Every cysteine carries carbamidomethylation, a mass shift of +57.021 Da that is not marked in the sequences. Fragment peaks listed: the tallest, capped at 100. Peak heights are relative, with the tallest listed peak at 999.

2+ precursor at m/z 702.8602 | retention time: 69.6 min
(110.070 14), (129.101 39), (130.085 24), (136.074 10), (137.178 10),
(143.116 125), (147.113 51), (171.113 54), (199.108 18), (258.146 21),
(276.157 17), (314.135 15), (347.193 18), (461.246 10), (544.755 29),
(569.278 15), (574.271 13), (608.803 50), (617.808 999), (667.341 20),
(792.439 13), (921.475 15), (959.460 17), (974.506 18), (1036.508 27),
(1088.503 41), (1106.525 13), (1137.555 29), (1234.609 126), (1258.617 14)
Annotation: y1 +K at 147.113, y2 +E at 276.157, y3 +A at 347.193, y7 at 792.439, y8 +E at 921.475, y8++ at 461.246, y9 +D at 1036.508, y10 +T at 1137.555, y10++ at 569.278, y11 +P at 1234.609, y11++ at 617.808, y12++ +V at 667.341, b2 +AV at 171.113, b12 at 1258.617, y1-NH3 at 130.085, y2-H2O at 258.146, y11-H2O++ at 608.803, a2 at 143.116, int. PT at 199.108, int. PTD at 314.135
Peptide call: AVPTDEARAFAEK, 0.99
Mods: none | Elemental formula: C61H97N17O21 | Theoretical neutral mass: 1403.7045 Da | Mass error: +1.0 ppm | Matched intensity: 89% | Bond coverage: 9 of 12 | Neutral mass: 1403.706 Da | Order taken from the database: A7-F10

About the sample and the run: Sample organism: Mus musculus. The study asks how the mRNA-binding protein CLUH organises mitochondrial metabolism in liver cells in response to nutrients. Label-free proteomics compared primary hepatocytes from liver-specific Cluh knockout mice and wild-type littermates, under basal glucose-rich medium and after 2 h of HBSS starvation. Proteins extracted in 4% SDS, acetone precipitated, reduced/alkylated, LysC/trypsin digested, SDB-RPS StageTip desalted; Easy nLC 1000 with 50 cm C18 column, 240 min gradient, Q Exactive Plus DDA top10 HCD; MaxQuant LFQ. For digestion, trypsin was used. The method of fragmentation was HCD.